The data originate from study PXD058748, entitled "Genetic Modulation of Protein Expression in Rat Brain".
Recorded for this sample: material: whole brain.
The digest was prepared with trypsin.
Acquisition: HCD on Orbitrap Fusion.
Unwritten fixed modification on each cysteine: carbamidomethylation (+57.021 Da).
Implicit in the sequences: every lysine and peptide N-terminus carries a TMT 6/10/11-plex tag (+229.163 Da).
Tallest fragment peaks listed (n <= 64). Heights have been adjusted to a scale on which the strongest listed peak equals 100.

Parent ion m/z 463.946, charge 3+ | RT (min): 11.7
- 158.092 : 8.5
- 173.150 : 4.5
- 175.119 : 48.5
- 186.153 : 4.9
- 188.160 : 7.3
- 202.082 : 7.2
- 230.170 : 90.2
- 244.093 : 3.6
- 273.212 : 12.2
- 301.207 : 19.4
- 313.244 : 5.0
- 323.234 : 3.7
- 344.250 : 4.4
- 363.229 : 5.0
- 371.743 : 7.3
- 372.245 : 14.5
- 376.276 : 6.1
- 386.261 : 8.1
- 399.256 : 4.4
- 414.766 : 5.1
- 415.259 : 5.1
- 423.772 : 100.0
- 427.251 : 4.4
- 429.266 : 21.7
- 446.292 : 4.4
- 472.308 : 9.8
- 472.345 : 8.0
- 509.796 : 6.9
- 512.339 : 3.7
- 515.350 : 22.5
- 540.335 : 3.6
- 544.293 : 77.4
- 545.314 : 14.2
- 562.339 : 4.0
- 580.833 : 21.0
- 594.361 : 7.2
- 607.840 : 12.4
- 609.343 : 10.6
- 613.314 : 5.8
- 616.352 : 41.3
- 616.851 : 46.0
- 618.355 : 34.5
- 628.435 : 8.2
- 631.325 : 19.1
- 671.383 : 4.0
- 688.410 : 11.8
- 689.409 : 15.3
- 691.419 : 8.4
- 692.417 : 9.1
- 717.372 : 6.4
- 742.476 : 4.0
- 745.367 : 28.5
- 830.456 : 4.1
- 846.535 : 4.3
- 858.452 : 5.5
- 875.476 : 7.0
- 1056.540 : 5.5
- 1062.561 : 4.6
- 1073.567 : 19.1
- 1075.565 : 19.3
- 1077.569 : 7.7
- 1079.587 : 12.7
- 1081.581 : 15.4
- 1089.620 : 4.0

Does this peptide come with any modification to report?
No, nothing to report.

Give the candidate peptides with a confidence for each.
AAGDSNLKR - confident, 99%

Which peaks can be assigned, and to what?
y1-NH3 158.092, y1 175.119, internal-SN 202.082, tag ion 230.170, internal-AGD 244.093, a1 273.212, b1 301.207, y3++ 323.234, a2 344.250, y4-NH3++ 371.743, b2 372.245, y5-H2O++ 414.766, y5-NH3++ 415.259, y5++ 423.772, b3 429.266, y7++ 509.796, y2-NH3 515.350, b4 544.293, y8++ 545.314, b5-H2O 613.314, y3-NH3 628.435, b5 631.325, a6 717.372, y4-NH3 742.476, b6 745.367, a7 830.456, y5 846.535, b7 858.452, y8 1089.620

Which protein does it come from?
Aldehyde dehydrogenase X, mitochondrial (Aldh1b1, Q66HF8), residues 275 to 283.

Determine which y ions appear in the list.
y1, y3, y5, y7 and y8.